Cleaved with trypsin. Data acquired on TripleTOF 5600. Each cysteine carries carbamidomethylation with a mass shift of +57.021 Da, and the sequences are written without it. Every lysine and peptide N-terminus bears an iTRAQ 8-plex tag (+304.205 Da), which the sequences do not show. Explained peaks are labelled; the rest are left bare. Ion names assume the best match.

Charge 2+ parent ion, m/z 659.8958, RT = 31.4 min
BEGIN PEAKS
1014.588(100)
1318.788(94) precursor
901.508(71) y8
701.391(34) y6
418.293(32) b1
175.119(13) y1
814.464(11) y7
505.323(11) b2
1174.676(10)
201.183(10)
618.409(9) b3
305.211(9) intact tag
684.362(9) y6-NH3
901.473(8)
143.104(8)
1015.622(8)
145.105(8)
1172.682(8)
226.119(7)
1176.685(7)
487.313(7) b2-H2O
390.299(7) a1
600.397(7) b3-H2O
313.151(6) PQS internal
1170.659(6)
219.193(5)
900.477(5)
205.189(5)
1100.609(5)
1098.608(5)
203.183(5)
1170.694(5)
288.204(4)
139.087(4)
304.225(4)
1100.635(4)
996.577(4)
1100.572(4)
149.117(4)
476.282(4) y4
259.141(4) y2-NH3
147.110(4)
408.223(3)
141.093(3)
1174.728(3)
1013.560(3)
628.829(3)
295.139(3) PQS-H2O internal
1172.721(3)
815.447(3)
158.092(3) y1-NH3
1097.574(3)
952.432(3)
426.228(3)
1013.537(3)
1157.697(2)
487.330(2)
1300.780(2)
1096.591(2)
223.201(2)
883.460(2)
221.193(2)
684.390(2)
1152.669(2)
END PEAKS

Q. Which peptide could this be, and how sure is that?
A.
* ISLPQSLTR: high, 99%

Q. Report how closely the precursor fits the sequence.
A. The computed m/z is 659.9034; the error is therefore -11.6 ppm.

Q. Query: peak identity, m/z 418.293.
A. m/z 418.293 is due to b1, that is, the first residue (I), charge 1+.

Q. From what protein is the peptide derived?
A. Complement C3 (C3, A0ABI8ASK7), residues 282 to 290.

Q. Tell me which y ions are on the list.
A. y1, y4, y6, y7 and y8.